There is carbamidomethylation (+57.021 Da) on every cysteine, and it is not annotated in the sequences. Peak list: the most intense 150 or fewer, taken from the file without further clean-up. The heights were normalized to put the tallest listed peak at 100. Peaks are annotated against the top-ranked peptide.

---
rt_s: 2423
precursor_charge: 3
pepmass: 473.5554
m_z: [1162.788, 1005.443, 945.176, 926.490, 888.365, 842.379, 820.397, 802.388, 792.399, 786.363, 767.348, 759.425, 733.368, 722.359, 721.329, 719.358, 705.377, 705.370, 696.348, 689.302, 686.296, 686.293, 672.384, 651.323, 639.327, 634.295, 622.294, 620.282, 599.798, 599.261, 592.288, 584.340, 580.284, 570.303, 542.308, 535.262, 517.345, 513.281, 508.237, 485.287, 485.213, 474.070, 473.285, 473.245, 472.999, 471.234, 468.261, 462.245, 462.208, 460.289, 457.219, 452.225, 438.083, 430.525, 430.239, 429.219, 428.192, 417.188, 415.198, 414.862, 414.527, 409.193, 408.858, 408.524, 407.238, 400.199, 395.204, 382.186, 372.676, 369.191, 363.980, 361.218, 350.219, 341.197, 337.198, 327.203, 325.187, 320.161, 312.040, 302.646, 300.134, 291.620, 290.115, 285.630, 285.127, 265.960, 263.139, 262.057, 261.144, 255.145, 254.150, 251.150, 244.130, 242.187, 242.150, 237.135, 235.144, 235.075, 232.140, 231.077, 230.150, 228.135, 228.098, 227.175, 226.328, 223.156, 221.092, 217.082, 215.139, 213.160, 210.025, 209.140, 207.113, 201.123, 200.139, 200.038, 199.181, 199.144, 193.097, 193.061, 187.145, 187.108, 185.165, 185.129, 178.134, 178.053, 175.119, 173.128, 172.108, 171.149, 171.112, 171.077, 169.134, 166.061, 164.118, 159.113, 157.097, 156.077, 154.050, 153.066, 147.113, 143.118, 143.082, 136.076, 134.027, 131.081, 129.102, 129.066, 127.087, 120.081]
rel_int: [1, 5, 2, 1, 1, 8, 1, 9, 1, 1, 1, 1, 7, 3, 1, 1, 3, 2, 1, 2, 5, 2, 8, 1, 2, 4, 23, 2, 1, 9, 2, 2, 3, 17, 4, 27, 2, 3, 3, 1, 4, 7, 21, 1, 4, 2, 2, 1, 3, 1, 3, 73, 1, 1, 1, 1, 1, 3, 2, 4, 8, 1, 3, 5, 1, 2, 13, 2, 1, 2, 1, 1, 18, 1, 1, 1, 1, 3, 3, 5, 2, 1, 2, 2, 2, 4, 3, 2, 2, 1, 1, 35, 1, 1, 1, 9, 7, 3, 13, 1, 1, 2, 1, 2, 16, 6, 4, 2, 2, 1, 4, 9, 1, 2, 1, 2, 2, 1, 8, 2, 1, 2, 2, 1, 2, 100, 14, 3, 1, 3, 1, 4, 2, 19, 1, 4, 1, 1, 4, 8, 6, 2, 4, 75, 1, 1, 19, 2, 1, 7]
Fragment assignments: 136.076 [imm Y], 175.119 [y1+], 223.156 [a2+], 232.140 [y2+], 251.150 [b2+], 291.620 [y5-NH3++], 300.134 [y5++], 320.161 [internal-VYG], 350.219 [b3+], 395.204 [y3+], 400.199 [internal-HVY], 452.225 [y4+], 457.219 [internal-HVYG], 485.287 [a4+], 513.281 [b4+], 535.262 [y5-CH4SO+], 542.308 [a5+], 570.303 [b5+], 599.261 [y5+], 622.294 [y6-CH4SO+], 686.293 [y6+], 705.370 [a6+], 733.368 [b6+], 792.399 [a7+], 802.388 [b7-H2O+], 820.397 [b7+], 842.379 [y8-CH4SO+], 888.365 [y8-H2O+], 1005.443 [y9-CH4SO+]
Candidates, best first:
* IHVYGYSM[+15.9949]GYGR (99%)
Modified residues: oxidation on M8
Formula: C64H91N17O18S
Theoretical neutral mass: 1417.6449 Da
Precursor error: -0.4 ppm
Matched intensity: 45%
Protein match: 14 kDa phosphohistidine phosphatase (Phpt1, A6JT83)
Position in protein: 87-98

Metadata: Sample species: Rattus norvegicus. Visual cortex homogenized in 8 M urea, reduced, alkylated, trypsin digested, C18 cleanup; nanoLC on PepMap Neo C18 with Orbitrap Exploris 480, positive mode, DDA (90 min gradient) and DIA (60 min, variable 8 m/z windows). The sample: strain: Brown Norway; material: visual cortex. Protease: trypsin. Spectra were acquired on Orbitrap Exploris 480.